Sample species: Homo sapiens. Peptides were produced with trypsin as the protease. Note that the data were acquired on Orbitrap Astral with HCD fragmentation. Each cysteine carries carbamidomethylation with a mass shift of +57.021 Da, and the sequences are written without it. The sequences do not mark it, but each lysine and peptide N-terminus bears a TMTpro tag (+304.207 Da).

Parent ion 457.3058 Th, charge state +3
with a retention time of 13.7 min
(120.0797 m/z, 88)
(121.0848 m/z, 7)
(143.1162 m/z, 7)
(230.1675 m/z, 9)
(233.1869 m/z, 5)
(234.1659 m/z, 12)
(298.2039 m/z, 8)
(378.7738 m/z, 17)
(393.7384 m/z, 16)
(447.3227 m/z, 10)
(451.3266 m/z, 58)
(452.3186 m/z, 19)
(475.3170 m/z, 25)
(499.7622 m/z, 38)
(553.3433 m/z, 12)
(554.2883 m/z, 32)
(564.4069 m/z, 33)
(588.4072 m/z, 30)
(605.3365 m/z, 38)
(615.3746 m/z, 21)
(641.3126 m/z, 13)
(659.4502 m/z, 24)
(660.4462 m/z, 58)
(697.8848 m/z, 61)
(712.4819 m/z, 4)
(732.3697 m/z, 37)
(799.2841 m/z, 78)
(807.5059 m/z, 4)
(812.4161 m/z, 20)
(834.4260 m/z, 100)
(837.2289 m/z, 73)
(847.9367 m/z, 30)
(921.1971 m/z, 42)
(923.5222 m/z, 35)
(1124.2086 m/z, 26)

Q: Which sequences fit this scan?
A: GLLAFLK (prob. 95%)

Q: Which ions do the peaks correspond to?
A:
Imm-F: 120.0797
Imm-F isotope: 121.0848
a2: 447.3227
y1: 451.3266
b2: 475.3170
y2: 564.4069
b3: 588.4072
b4: 659.4502

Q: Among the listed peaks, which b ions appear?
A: b2, b3 and b4.

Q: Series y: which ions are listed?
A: y1 and y2.

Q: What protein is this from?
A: 1-acyl-sn-glycerol-3-phosphate acyltransferase gamma (AGPAT3, Q9NRZ7), residues 2 to 8.